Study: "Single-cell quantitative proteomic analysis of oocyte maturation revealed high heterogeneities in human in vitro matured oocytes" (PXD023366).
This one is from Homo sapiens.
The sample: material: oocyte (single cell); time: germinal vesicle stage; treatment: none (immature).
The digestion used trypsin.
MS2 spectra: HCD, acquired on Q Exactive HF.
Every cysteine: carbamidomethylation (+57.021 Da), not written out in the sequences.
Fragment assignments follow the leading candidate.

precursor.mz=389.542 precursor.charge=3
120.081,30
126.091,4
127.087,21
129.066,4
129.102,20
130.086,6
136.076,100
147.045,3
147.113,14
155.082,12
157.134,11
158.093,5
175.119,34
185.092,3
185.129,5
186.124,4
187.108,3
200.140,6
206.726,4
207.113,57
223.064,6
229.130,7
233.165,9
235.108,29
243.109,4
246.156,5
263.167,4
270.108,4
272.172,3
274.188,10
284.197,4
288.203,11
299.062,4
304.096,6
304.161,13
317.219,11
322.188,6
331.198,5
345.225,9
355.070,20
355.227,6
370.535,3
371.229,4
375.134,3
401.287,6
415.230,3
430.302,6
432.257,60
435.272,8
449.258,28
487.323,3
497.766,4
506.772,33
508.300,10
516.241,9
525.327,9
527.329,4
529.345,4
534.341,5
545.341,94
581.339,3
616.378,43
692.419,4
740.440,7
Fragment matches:
175.119,y1 +R
272.172,y2 +P
525.327,y4 +PR
263.167,y4²⁺
355.227,y6²⁺ +AL
449.258,y8²⁺ +GM
506.772,y9²⁺ +D
370.535,y10³⁺ +P
155.082,b2 +GP
270.108,b3 +D
158.093,y1-NH3
508.300,y4-NH3
692.419,y6-NH3
497.766,y9-H2O²⁺
127.087,a2
304.096,internal DGM
375.134,internal DGMA
Suggested sequence: GPDGMALPRPR [99%]
Calculated mass: 1165.6026 Da
Explained intensity: 22%
Bonds covered: 7 of 10
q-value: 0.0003
Protein: Major vault protein (MVP, Q14764)
Taxon: Homo sapiens
Order not shown by the fragments: G4-M5, A6-L7, P8-R9